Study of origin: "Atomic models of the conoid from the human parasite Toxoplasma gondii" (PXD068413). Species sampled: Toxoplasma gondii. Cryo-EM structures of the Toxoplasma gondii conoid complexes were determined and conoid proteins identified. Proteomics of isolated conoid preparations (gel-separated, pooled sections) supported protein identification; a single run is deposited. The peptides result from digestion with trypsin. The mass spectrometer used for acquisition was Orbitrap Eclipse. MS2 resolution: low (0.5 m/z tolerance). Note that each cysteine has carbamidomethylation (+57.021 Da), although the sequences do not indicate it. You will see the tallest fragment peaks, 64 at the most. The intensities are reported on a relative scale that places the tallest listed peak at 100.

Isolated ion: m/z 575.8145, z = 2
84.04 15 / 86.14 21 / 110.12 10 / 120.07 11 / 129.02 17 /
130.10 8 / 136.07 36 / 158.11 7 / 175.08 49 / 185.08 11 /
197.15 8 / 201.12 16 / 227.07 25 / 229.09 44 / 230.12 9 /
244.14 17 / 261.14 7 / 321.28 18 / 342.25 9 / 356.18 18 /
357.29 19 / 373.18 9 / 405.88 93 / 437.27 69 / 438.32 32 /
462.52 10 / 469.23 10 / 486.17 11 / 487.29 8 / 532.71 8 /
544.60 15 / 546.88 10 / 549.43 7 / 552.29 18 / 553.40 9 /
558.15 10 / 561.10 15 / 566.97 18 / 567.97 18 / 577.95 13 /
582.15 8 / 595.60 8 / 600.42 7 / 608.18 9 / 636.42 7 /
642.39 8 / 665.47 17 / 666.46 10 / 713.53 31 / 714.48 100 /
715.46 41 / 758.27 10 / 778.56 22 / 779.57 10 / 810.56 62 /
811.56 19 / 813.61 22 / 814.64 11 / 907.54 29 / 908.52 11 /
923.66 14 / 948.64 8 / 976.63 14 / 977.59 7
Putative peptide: SREIIDVYR (99%)
Modifications: none
Chemical formula: C50H83N15O16
Bond coverage: 8 of 8
Taxon: Toxoplasma gondii
Observed mass: 1149.614 Da
Stretches of unproven order: none
Matched peaks:
84.04 15 = ? / 86.14 21 = imm L/I / 110.12 10 = ? / 120.07 11 = ? / 129.02 17 = ? /
130.10 8 = ? / 136.07 36 = imm Y / 158.11 7 = y1-NH3 / 175.08 49 = y1 / 185.08 11 = ? /
197.15 8 = ? / 201.12 16 = ? / 227.07 25 = b2-NH3 / 229.09 44 = ? / 230.12 9 = ? /
244.14 17 = b2 / 261.14 7 = ? / 321.28 18 = y2-NH3 / 342.25 9 = ? / 356.18 18 = b3-NH3 /
357.29 19 = ? / 373.18 9 = b3 / 405.88 93 = ? / 437.27 69 = y3 / 438.32 32 = ? /
462.52 10 = ? / 469.23 10 = b4-NH3 / 486.17 11 = b4 / 487.29 8 = ? / 532.71 8 = y8++ /
544.60 15 = ? / 546.88 10 = ? / 549.43 7 = ? / 552.29 18 = y4 / 553.40 9 = ? /
558.15 10 = ? / 561.10 15 = ? / 566.97 18 = parent-H2O++ / 567.97 18 = ? / 577.95 13 = ? /
582.15 8 = ? / 595.60 8 = ? / 600.42 7 = ? / 608.18 9 = ? / 636.42 7 = ? /
642.39 8 = ? / 665.47 17 = y5 / 666.46 10 = ? / 713.53 31 = ? / 714.48 100 = b6 /
715.46 41 = b6 isotope / 758.27 10 = ? / 778.56 22 = y6 / 779.57 10 = y6 isotope / 810.56 62 = ? /
811.56 19 = ? / 813.61 22 = b7 / 814.64 11 = b7 isotope / 907.54 29 = y7 / 908.52 11 = y7 isotope /
923.66 14 = ? / 948.64 8 = ? / 976.63 14 = b8 / 977.59 7 = b8 isotope